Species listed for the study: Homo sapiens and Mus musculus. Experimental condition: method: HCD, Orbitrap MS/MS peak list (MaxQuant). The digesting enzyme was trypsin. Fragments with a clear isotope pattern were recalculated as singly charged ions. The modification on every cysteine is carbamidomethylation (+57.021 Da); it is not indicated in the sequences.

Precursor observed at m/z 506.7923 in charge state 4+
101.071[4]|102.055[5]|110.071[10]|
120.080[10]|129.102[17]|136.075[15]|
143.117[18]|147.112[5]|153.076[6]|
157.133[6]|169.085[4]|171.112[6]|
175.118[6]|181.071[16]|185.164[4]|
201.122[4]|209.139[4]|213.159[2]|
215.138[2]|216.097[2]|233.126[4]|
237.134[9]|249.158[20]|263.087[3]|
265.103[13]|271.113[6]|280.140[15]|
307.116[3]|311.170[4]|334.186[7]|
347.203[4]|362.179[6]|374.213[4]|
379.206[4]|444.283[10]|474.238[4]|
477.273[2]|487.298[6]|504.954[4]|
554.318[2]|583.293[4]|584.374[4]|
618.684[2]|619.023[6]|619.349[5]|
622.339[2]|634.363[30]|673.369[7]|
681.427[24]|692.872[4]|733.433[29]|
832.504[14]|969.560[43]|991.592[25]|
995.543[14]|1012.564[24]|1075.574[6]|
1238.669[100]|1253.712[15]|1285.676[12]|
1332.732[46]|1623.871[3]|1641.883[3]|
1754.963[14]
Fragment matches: [(175.118, "y(1) +R"), (334.186, "y(9)³⁺"), (1285.676, "y(12) +GVE"), (692.872, "y(13)²⁺ +V"), (504.954, "y(14)³⁺ +K"), (1641.883, "y(15) +E"), (1754.963, "y(16) +L"), (618.684, "y(17)³⁺ +V"), (171.112, "b(2) +GI"), (1623.871, "y(15)-H2O"), (143.117, "a(2)"), (101.071, "immonium Q"), (102.055, "immonium E")]
Proposed peptide: GIVLEKVGVEAKQP(+15.99)NSAIR (35%)
Measured neutral mass: 2023.140 Da